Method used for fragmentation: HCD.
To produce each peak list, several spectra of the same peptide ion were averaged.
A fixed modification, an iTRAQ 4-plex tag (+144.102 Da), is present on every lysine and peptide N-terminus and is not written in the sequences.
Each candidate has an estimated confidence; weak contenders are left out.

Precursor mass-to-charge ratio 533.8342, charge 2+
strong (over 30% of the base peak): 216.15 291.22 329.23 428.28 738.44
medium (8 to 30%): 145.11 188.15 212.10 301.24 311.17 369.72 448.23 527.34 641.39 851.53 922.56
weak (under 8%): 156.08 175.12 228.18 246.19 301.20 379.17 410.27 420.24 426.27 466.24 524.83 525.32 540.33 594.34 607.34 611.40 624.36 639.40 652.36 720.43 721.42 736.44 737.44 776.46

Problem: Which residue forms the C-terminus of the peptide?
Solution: Lysine (K).

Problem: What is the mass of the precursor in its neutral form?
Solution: The neutral mass is 1065.654 Da, from (m/z − 1.00728) × 2.

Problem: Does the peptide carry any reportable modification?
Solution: No, none.

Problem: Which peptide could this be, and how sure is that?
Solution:
1) AIPNVHK - 0.99

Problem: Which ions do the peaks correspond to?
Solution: tag ion at 145.11 | a1 at 188.15 | internal-PN at 212.10 | b1 at 216.15 | y1 at 291.22 | a2 at 301.24 | internal-PNV at 311.17 | b2 at 329.23 | y5++ at 369.72 | y2-H2O at 410.27 | y2 at 428.28 | internal-PNVH at 448.23 | prec-H2O++ at 524.83 | prec-NH3++ at 525.32 | y3 at 527.34 | b4 at 540.33 | a5 at 611.40 | y4-NH3 at 624.36 | b5 at 639.40 | y4 at 641.39 | y5-NH3 at 721.42 | y5 at 738.44 | b6 at 776.46 | y6 at 851.53

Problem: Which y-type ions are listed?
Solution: y1, y2, y3, y4, y5 and y6.

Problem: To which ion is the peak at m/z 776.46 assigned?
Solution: That peak, m/z 776.46, is b6: the first 6 residues (AIPNVH), charge 1+.